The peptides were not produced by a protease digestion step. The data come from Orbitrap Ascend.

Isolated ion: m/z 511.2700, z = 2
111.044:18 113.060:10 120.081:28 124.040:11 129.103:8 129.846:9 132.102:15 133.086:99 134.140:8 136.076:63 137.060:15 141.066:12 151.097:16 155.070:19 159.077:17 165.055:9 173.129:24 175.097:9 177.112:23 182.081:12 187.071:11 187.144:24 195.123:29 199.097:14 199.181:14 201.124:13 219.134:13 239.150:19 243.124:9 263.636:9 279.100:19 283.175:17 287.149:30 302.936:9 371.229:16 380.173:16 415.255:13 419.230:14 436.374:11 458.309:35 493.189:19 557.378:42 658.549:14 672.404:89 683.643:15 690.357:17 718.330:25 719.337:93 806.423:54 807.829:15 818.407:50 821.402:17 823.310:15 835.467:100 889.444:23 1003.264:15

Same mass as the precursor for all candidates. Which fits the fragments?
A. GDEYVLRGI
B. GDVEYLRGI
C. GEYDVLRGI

Candidate C: GEYDVLRGI.

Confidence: almost certain
Peak identities:
| m/z | ion |
|---|---|
| 132.10 | y1 |
| 136.08 | immonium Y |
| 159.08 | a2 |
| 187.07 | b2 |
| 458.31 | y4 |
| 557.38 | y5 |
| 672.40 | y6 |
| 835.47 | y7 |